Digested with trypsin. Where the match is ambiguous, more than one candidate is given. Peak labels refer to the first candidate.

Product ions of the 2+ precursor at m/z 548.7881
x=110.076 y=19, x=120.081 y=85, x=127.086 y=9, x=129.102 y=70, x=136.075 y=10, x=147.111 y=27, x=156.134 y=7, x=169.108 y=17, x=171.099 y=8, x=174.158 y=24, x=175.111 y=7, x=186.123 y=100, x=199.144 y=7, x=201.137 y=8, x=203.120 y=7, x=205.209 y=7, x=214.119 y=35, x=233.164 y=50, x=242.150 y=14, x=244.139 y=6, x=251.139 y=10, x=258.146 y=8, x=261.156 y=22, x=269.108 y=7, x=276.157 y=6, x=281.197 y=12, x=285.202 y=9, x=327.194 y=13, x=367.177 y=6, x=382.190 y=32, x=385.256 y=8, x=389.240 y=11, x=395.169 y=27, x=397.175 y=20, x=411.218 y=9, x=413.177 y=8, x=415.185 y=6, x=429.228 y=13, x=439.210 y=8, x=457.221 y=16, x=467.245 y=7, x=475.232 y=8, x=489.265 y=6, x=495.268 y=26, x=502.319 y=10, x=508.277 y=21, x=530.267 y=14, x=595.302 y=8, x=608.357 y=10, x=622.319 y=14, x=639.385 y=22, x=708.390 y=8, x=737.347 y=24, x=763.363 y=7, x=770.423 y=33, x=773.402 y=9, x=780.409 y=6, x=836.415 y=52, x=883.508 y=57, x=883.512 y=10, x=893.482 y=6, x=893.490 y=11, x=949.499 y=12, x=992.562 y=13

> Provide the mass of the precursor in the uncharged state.
Result 1095.562 Da; calc: (m/z − 1.00728) × 2.

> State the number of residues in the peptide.
Residue count: 9.

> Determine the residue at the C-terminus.
Lysine (K).

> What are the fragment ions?
120.081 imm(F), 129.102 y1-H2O, 136.075 imm(Y), 147.111 y1, 233.164 a2, 508.277 y4, 622.319 y5, 737.347 y6, 836.415 y7, 949.499 y8

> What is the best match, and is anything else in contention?
1) FLVDNPYTK - 0.99
Probably co-isolated: NVLMHIIEK/2 at m/z 548.81, with 214.119 b2, 276.157 y2, 389.240 y3, 595.302 b5, 639.385 y5, 708.390 b6, 770.423 y6, 883.508 y7